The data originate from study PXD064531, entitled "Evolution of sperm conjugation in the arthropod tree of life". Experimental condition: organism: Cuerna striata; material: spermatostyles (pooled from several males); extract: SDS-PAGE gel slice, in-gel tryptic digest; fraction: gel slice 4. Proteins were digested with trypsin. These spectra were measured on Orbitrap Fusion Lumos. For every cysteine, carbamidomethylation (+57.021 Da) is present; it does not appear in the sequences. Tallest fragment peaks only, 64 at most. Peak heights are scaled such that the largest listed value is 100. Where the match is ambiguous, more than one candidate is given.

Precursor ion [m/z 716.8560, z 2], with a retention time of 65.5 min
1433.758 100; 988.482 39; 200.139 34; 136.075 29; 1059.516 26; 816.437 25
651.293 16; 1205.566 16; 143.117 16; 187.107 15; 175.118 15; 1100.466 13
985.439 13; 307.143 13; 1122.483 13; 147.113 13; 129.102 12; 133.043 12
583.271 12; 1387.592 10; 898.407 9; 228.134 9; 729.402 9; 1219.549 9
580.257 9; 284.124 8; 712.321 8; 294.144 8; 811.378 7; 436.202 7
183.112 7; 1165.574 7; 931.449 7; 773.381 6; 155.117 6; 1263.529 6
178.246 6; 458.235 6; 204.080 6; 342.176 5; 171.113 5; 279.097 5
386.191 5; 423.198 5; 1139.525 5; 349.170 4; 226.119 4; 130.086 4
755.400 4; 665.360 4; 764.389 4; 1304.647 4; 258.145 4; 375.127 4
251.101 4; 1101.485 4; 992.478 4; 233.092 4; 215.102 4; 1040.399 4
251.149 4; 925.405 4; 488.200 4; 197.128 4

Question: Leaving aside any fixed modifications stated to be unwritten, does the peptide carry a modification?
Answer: No modification to report.

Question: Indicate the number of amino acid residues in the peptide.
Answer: Length: 13 residues.

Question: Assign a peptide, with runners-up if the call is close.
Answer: NIGGVNNLACICK
Posterior probability: 0.99
Next best: none in contention

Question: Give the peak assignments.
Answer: a2 at 200.139, y5 at 651.293, y11 at 1205.566, y2 at 307.143, y1 at 147.113, y1-H2O at 129.102, Imm-C(cam) at 133.043, b2 at 228.134, y4 at 580.257, b4 at 342.176, y1-NH3 at 130.086

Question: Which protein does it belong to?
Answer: Succinate dehydrogenase [ubiquinone] iron-sulfur subunit, mitochondrial (g.18383, A0A1B6GN00, Cuerna arida), residues 68 to 80; it is shared, with other genes numbering 1.

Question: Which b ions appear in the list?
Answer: b2 and b4.

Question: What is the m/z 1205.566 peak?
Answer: The peak at m/z 1205.566 belongs to y11, i.e. the last 11 residues (GGVNNLACICK), charge 1+.